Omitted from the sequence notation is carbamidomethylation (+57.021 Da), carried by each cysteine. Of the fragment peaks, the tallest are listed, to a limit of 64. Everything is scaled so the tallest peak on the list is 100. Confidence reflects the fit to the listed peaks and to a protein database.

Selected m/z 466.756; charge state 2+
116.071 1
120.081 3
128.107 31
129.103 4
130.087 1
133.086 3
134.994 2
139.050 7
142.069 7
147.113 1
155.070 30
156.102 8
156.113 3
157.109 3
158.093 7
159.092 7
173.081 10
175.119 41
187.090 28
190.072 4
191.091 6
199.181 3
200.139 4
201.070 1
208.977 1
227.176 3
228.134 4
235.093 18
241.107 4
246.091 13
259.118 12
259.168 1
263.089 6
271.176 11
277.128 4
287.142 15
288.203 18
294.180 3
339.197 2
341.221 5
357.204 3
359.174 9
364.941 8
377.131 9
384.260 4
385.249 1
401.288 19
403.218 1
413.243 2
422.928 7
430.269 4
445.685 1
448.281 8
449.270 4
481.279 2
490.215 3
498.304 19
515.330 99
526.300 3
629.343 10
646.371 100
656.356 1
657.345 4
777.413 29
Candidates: {"[Acetyl]-LMMNLLR": "confident"}
Modified residues: acetylation on the N-terminus | Chemical formula: C40H73N11O10S2 | Matched intensity: 71% | Observed mass: 931.497 Da | Order not fixed by the main ion series: none
Marked peaks: 128.107 = a1, 156.102 = b1, 157.109 = y1-H2O, 158.093 = y1-NH3, 175.119 = y1, 199.181 = internal LL-CO, 200.139 = internal NL-CO, 227.176 = internal LL, 228.134 = internal NL, 235.093 = internal MM-CO, 246.091 = internal MN, 263.089 = internal MM, 271.176 = y2-NH3, 287.142 = b2, 288.203 = y2, 341.221 = internal NLL, 359.174 = internal MNL, 377.131 = internal MMN, 384.260 = y3-NH3, 401.288 = y3, 490.215 = internal MMNL, 498.304 = y4-NH3, 515.330 = y4, 629.343 = y5-NH3, 646.371 = y5, 777.413 = y6

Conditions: The sample is from Homo sapiens. Protease for the digest: trypsin. MS2 fragmentation method: HCD.